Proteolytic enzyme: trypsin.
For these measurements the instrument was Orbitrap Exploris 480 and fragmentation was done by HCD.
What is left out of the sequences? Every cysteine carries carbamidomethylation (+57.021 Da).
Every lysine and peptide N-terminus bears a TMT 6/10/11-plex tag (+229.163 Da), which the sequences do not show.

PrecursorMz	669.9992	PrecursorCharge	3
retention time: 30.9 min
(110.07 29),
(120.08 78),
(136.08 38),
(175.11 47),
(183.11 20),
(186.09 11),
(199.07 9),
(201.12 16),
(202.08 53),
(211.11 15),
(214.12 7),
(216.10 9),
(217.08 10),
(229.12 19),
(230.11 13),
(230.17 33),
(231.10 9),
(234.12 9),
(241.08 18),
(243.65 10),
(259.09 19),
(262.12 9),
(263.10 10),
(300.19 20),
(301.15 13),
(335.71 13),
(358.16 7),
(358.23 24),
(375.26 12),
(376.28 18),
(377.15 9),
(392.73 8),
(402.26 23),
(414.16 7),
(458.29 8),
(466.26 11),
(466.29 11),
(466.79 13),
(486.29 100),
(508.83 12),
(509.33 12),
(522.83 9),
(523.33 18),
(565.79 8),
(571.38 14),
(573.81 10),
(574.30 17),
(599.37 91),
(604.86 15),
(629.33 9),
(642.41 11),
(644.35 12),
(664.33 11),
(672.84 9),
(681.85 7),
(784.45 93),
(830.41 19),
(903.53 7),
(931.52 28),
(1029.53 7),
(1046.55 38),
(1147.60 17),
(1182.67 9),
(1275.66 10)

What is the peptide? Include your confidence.
QQLANFDTQSNVEEVG
Probability: 99%

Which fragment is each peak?
486.29: b(2), 784.45: b(5), 599.37: b(3), 120.08: imm F, 175.11: y(2), 1046.55: b(7), 230.17: tag ion, 931.52: b(6), 358.23: b(1), 229.12: int. VE, 259.09: int. EE, 241.08: int. EE-18, 1147.60: b(8), 201.12: int. VE-28, 211.11: int. VE-18, 571.38: a(3), 230.11: int. TQ, 301.15: int. SNV, 186.09: int. AN, 1275.66: b(9), 217.08: int. DT, 263.10: int. FD, 199.07: int. DT-18, 216.10: int. QS, 262.12: int. NF, 377.15: int. NFD, 234.12: int. NF-28, 231.10: int. EE-28, 458.29: a(2), 358.16: int. VEE, 903.53: a(6), 1029.53: b(7)-17, 214.12: int. NV